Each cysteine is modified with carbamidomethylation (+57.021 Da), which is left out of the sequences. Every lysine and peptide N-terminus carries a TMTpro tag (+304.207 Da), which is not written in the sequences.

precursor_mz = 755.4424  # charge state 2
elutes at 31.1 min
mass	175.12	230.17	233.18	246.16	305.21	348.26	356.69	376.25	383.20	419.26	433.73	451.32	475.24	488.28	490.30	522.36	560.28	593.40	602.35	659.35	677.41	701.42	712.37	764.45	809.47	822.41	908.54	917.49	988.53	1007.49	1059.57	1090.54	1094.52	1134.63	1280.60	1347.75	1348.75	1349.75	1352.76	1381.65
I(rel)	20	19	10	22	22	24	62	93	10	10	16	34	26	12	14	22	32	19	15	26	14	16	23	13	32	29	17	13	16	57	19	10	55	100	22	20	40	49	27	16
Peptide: APEVSEAAK
Confidence in the match: near certain, 99%
Modified residues: only the fixed ones
Elemental formula: C54[13C]14H114N12[15N]4O21
Theoretical neutral mass: 1508.8696 Da
Cleavages seen: 6 of 8
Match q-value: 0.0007
From protein: Melanoma-associated antigen D1 (Maged2, Q9ER67)
Location: 48-56
Taxon: Mus musculus
Assignments:
y8: 1134.63
b1: 376.25
y1: 451.32
y5: 809.47
a1: 348.26
y2: 522.36
intact tag: 305.21
b8: 1059.57
y3: 593.40
y6: 908.54
b4: 701.42
b7: 988.53
b3: 602.35
b6: 917.49

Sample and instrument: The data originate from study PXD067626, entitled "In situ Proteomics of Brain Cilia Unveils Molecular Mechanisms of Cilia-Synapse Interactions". Biological source: Mus musculus. Recorded for this sample: extract: streptavidin-enriched biotinylated proteins; fraction: fraction 4. Proteolysis: trypsin. Method used for fragmentation: HCD.